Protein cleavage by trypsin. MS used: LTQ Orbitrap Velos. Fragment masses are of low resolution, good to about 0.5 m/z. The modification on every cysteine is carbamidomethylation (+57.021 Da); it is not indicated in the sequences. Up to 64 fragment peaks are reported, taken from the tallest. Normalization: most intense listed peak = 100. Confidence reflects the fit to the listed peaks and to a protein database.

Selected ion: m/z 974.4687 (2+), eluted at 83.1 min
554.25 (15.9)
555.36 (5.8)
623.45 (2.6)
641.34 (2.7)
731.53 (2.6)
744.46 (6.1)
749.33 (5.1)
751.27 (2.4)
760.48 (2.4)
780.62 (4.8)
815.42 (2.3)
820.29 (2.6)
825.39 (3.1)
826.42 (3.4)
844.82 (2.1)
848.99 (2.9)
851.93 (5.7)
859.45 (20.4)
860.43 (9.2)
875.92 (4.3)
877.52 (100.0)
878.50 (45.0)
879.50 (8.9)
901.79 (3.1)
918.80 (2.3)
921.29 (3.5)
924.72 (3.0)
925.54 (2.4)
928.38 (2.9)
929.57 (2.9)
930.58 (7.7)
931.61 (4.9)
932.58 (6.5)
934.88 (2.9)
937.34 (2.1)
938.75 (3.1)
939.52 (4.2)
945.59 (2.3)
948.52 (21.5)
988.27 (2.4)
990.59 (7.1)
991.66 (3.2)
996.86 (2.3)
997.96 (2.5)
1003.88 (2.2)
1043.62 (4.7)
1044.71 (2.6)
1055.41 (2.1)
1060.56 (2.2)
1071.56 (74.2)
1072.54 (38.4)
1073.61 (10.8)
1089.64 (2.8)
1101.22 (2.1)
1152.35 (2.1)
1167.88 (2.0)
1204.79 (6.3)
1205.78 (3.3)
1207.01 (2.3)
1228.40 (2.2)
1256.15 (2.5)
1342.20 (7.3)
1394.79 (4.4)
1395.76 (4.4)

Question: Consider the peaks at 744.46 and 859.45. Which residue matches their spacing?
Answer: With a residue mass of 115.03, aspartate (D) matches the gap of 114.99.

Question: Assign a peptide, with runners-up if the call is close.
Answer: VFAECHDVIPPEPFYK
Confidence: very strong, 99%
Also possible: -

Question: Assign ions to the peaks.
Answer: y7 = 877.52 | b9 = 1071.56 | y7 isotope = 878.50 | b9 isotope = 1072.54 | b7 = 859.45 | y4 = 554.25 | b7 isotope = 860.43 | y8 = 990.59 | y10 = 1204.79 | b6 = 744.46 | y4 isotope = 555.36 | y6 = 780.62 | b12 = 1394.79 | b12 isotope = 1395.76 | y10 isotope = 1205.78 | y8 isotope = 991.66 | y9 = 1089.64

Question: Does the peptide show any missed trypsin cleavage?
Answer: The peptide contains none.

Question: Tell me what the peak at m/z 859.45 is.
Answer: m/z 859.45 = b7; the first 7 residues (VFAECHD), charge 1+.

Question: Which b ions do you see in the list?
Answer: b6, b7, b9 and b12.

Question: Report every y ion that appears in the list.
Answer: y4, y6, y7, y8, y9 and y10.